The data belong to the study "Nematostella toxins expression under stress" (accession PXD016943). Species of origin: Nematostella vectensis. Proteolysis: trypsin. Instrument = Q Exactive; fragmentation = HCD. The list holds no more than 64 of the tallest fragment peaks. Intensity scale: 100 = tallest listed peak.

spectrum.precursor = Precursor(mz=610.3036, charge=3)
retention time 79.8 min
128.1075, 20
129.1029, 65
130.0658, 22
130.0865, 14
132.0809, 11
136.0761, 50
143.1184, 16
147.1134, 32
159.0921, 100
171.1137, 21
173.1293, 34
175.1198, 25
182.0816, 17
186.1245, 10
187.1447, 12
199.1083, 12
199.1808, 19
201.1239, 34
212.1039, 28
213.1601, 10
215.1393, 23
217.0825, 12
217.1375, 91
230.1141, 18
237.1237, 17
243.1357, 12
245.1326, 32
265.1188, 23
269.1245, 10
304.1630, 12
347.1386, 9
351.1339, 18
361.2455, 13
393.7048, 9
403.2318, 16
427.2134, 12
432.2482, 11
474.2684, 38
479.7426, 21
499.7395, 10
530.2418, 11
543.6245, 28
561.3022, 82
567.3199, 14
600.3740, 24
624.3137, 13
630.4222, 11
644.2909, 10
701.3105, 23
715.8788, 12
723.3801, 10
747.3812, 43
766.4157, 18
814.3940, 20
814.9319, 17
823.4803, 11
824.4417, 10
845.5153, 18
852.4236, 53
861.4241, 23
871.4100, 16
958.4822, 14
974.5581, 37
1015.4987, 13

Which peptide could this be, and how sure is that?
1. IGKDDDGLGPNWSAVER, 99%

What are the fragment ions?
175.1198 y1 | 304.1630 y2 | 403.2318 y3 | 474.2684 y4 | 561.3022 y5 | 747.3812 y6 | 861.4241 y7 | 958.4822 y8 | 479.7426 y8²⁺ | 1015.4987 y9 | 171.1137 b2 | 644.2909 b6 | 701.3105 b7 | 814.3940 b8 | 499.7395 y9-NH3²⁺ | 199.1083 b4-NH3²⁺ | 143.1184 a2 | 269.1245 internal GPN | 159.0921 imm(W)

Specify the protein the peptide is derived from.
Uncharacterized protein (NEMVEDRAFT_v1g245263, A7SH96), residues 455 to 471.

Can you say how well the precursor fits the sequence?
Calculation gives m/z 610.2990, hence an error of +7.6 ppm.

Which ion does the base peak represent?
The peak at m/z 159.0921 is imm(W): the immonium ion of tryptophan.

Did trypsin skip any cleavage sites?
1; cleavage was missed after K3.